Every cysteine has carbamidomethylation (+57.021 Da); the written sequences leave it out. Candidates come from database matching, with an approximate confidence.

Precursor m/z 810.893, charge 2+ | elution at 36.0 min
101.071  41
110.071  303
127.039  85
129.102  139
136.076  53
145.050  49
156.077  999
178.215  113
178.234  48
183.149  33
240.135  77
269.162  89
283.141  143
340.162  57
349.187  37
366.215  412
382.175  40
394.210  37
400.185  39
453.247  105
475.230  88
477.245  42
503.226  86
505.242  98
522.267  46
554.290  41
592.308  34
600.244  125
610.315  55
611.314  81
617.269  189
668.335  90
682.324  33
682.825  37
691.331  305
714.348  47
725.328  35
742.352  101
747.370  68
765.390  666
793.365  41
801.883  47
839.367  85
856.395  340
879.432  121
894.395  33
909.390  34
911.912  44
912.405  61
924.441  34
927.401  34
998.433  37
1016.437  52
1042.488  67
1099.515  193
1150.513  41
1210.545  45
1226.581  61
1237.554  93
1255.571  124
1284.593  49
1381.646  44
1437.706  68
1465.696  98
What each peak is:
m/z 156.077: y1 +H
m/z 269.162: y2 +L
m/z 366.215: y3 +P
m/z 453.247: y4 +S
m/z 554.290: y5 +T
m/z 611.314: y6 +G
m/z 668.335: y7 +G
m/z 765.390: y8 +P
m/z 879.432: y9 +N
m/z 1042.488: y10 +Y
m/z 1099.515: y11 +G
m/z 1284.593: y13 +GQ
m/z 1381.646: y14 +P
m/z 691.331: y14(2+)
m/z 240.135: b2 +[-17.0265]-QK
m/z 394.210: b4 +PG
m/z 522.267: b5 +Q
m/z 742.352: b7 +GY
m/z 856.395: b8 +N
m/z 1255.571: b13
m/z 1465.696: b15 +PL
m/z 747.370: y8-H2O
m/z 1210.545: y12-NH3
m/z 682.324: y14-H2O(2+)
m/z 682.825: y14-NH3(2+)
m/z 505.242: b5-NH3
m/z 725.328: b7-NH3
m/z 839.367: b8-NH3
m/z 1150.513: b12-H2O
m/z 1237.554: b13-H2O
m/z 1437.706: a15
m/z 801.883: p-H2O(2+)
m/z 283.141: int PGQ
m/z 340.162: int PGQG
m/z 400.185: int PGGTS
m/z 503.226: int PGQGY
m/z 617.269: int PGQGYN
m/z 101.071: Imm-Q
m/z 110.071: Imm-H
m/z 136.076: Imm-Y
Match: [-17.0265]-QKPGQGYNPGGTSPLH (confidence 99%)
Modified residues: cyclisation to pyroglutamate on the N-terminus
Elemental formula: C71H105N21O23
Calculated mass: 1619.7692 Da
Bond coverage: 14 of 15
Measured neutral mass: 1619.771 Da
Order taken from the database: Q1-K2

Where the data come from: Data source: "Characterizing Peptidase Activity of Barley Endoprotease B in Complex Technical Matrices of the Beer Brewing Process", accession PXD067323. Species in the dataset: Hordeum vulgare subsp. vulgare and Komagataella phaffii. Keep in mind that nobody digested this sample with a protease before measuring it. The peptide ions were fragmented by HCD; the mass spectrometer was Orbitrap Fusion Lumos.